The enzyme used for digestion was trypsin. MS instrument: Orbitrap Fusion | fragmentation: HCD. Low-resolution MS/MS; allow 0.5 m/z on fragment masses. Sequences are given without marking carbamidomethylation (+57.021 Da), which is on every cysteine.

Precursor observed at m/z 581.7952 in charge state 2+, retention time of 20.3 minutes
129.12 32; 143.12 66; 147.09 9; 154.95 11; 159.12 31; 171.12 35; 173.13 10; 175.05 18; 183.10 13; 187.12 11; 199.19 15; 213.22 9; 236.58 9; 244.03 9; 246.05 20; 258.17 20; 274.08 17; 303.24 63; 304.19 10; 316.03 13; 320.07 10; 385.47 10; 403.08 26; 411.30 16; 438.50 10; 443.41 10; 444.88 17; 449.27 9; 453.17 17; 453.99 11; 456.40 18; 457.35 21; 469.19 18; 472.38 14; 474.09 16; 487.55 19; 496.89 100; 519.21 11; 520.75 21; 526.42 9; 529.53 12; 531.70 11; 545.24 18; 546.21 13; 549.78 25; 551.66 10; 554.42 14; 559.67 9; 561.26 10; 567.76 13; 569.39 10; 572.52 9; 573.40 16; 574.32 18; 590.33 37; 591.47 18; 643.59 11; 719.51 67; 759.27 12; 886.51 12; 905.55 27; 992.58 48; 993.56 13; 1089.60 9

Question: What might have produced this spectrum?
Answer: AVSWEATDKR, probability 99%

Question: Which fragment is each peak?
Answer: 496.89: y8++; 719.51: y6; 143.12: a2; 303.24: y2; 992.58: y8; 590.33: y5; 171.12: b2; 159.12: Imm-W; 905.55: y7; 258.17: b3; 591.47: y5 isotope; 175.05: y1; 993.56: y8 isotope; 519.21: y4

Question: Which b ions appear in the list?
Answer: b2 and b3.

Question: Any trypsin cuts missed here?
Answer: Missed after K9; count 1.

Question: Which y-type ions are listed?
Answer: y1, y2, y4, y5, y6, y7 and y8.

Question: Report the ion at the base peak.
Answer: That's y8++ at m/z 496.89, in other words the last 8 residues (SWEATDKR), charge 2+.